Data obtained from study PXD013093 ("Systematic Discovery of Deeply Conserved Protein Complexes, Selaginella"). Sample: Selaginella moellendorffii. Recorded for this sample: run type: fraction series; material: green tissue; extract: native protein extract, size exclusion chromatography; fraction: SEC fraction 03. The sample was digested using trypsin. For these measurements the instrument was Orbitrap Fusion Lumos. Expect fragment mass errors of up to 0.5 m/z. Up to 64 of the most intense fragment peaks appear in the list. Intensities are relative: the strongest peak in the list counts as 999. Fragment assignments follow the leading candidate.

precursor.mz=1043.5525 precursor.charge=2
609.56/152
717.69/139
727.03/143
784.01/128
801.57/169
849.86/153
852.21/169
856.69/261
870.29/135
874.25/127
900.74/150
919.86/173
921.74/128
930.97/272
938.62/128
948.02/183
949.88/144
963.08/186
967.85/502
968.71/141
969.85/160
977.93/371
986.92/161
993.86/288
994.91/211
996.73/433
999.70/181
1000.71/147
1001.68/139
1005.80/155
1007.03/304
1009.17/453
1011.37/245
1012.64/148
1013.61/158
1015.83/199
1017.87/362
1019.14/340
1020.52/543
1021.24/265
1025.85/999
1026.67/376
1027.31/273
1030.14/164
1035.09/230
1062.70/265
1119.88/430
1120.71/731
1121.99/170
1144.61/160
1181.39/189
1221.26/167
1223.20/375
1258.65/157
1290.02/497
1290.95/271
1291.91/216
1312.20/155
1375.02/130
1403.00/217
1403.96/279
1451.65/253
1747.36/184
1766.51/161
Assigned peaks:
mz,ion
717.69,y8+
1005.80,y12+
1062.70,y13+ +G
1119.88,y14+ +G
1290.02,y16+ +GI
1403.00,y17+ +L
967.85,b9+
900.74,y11-H2O+
949.88,b9-H2O+
968.71,b9+ M+1
1290.95,y16+ M+1
Match: QVLSQQLGIGGSGSGGGANLSAK (prob. 90%)
Share of listed intensity explained: 18%
Backbone bonds with an ion: 6 of 22
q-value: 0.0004
Source protein: Mitochondrial import receptor subunit TOM20 (SELMODRAFT_168603, D8R6Z2)
Protein positions: 142-164
Species: Selaginella moellendorffii
Stretches of unproven order: Q1-Q6, G8-I9, S12-G15, G16-K23